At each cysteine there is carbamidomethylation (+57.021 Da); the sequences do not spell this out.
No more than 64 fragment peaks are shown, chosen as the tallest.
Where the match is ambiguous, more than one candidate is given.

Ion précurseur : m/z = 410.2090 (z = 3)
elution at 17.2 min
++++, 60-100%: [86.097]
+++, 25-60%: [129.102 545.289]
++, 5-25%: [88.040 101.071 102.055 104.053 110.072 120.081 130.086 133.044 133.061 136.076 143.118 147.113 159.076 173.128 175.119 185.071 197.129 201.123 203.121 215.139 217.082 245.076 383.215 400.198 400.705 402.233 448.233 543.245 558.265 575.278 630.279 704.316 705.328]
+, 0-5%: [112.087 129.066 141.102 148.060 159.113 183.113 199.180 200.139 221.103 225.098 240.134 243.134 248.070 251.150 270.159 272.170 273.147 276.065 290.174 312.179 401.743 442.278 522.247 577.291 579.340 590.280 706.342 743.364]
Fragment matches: 86.097 is imm(L/I); 175.119 is y_1; 110.072 is imm(H); 102.055 is imm(E); 630.279 is y_5; 543.245 is y_4; 88.040 is imm(D); 558.265 is y_9²⁺; 133.044 is imm(C(cam)); 383.215 is y_3; 743.364 is y_6; 312.179 is y_2; 112.087 is imm(R-NH3)
Sequence: LKDELSCAHR
Match probability: 99%
Also possible: none
PTMs: only the fixed ones | Calculated mass: 1227.6030 Da | Error: +1.8 ppm | Intensity explained: 36% | Cleavages seen: 7 of 9 | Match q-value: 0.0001 | Source protein: Kinase, NEK (GL50803_0017084, A8BV80) | Protein positions: 54-63 | Protein's organism: Giardia intestinalis | Neutral mass: 1227.605 Da | Order not shown by the fragments: K2-E4

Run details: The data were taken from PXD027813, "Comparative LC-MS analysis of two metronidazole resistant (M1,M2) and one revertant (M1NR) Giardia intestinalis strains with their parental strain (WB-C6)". The sample derives from Giardia lamblia ATCC 50803. The sample: material: trophozoite cells; medium: TYI-S-33; strain: WB-C6; genotype: parental, metronidazole sensitive. Protease for the digest: trypsin. Measured on Q Exactive Plus (HCD).